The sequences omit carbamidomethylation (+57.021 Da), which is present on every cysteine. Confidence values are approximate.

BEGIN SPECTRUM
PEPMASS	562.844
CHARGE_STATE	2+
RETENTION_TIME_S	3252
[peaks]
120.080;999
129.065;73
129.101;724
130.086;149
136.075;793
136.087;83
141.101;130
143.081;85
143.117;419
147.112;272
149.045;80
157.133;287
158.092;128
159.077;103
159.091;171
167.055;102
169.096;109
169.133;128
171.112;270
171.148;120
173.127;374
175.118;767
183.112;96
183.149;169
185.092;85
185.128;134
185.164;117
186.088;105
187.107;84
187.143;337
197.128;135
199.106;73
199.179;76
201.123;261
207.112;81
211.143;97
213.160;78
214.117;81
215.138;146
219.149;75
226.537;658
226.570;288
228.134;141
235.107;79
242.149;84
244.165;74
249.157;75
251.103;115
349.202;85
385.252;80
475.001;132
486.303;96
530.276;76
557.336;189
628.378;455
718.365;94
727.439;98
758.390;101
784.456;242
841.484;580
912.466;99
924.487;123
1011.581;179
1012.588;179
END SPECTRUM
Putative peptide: IGLGGVAATPIR, probability 50%; IGLGGVAATPLR, probability 50%
Observed mass: 1123.673 Da
Fragment ions, assuming the first:
- 175.12: y1
- 841.48: y9
- 628.38: y6
- 143.12: a2
- 171.11: b2
- 784.46: y8
- 557.34: y5
- 1011.58: y11
- 1012.59: y11 isotope
- 228.13: internal-GLG
- 158.09: y1-NH3
- 727.44: y7
- 486.30: y4
- 242.15: internal-VAA
- 214.12: internal-GGV
- 385.25: y3

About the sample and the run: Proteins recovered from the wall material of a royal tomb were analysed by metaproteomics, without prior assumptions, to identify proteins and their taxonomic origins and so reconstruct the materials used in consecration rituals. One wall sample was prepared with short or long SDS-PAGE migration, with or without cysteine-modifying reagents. Sample details: material: tomb wall material. Proteins were subjected to digestion with trypsin. MS used: Orbitrap Exploris 480.